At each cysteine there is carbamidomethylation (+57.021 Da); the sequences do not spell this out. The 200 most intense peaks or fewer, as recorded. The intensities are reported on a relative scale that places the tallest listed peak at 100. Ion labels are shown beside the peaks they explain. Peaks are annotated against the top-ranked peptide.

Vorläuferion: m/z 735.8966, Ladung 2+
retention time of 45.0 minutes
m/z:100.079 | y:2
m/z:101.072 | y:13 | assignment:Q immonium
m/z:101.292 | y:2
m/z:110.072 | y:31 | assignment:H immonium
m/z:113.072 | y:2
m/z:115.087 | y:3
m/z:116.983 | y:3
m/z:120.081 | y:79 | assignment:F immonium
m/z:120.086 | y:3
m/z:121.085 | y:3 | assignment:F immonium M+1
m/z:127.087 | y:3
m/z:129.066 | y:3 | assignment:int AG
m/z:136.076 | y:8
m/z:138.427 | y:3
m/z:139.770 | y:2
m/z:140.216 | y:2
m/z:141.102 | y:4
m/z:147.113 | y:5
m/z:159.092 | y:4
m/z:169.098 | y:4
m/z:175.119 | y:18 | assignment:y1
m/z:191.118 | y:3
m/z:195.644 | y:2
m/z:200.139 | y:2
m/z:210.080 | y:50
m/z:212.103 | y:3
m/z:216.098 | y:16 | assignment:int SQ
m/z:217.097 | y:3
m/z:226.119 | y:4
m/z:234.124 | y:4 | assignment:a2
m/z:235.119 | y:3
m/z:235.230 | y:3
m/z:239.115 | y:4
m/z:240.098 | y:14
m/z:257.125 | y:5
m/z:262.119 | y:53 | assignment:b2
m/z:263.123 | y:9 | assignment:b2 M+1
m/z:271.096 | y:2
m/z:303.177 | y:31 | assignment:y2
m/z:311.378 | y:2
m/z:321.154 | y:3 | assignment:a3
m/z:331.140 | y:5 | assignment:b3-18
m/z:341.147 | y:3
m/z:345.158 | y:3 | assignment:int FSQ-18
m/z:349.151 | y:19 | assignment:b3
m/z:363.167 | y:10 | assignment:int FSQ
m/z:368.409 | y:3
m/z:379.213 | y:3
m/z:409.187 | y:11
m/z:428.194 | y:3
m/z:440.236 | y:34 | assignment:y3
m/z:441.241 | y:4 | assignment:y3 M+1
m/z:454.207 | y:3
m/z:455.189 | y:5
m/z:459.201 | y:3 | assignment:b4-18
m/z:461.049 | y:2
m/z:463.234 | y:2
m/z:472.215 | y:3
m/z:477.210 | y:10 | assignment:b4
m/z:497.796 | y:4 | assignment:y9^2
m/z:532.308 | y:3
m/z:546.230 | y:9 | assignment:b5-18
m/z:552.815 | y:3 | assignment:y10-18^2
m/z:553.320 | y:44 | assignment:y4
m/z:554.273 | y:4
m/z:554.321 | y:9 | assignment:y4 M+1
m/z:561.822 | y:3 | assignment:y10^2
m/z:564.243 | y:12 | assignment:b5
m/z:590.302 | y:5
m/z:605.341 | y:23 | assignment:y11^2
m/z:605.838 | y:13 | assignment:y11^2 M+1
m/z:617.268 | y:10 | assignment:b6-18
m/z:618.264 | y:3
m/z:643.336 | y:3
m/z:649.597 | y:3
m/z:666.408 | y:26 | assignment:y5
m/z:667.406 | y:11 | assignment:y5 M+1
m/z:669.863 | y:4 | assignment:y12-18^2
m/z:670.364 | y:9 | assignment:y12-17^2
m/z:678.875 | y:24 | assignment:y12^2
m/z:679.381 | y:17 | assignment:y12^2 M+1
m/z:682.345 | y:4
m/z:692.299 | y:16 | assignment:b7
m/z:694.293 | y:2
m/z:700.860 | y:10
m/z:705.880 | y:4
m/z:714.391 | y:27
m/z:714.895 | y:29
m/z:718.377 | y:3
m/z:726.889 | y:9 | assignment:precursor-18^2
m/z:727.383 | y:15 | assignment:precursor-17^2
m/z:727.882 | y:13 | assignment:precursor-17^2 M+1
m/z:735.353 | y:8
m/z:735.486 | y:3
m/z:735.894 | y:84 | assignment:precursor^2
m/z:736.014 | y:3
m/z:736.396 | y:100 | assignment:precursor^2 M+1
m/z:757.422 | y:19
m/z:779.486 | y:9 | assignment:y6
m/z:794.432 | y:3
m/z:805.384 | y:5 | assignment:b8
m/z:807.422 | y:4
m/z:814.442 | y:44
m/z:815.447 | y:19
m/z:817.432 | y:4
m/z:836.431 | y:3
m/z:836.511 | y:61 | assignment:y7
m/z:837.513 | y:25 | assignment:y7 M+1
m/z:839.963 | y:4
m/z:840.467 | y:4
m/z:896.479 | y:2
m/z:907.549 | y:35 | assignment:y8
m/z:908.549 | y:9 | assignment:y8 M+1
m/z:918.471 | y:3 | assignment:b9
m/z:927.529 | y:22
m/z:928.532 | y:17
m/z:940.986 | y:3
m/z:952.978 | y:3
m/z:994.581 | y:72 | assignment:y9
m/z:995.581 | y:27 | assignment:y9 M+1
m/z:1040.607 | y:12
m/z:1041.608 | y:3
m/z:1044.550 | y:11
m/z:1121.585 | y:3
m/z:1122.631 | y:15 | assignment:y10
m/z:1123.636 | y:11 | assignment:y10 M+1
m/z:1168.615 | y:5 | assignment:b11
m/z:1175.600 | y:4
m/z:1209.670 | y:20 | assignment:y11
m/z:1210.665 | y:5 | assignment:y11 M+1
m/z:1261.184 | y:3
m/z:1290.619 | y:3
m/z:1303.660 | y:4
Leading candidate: [Carbamyl]-AFSQSAGLILHQR
How sure: 99%
Molecular formula: C64H103N21O19 | Monoisotopic mass: 1469.7739 Da | Mass error: +3.2 ppm | Bond coverage: 12 of 12 | Observed mass: 1469.779 Da

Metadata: The sample was sourced from Homo sapiens. U2OS cells expressing lysine-deficient tagged SUMO; SUMO conjugates purified, digested, SUMO-modified peptides enriched and analysed unfractionated and in fractions by nanoLC-MS/MS on a Q Exactive HF. The sample: strain: U2OS; material: cells; method: Q Exactive HF; fraction: F6. Enzyme used for proteolysis: trypsin. Fragmented using HCD.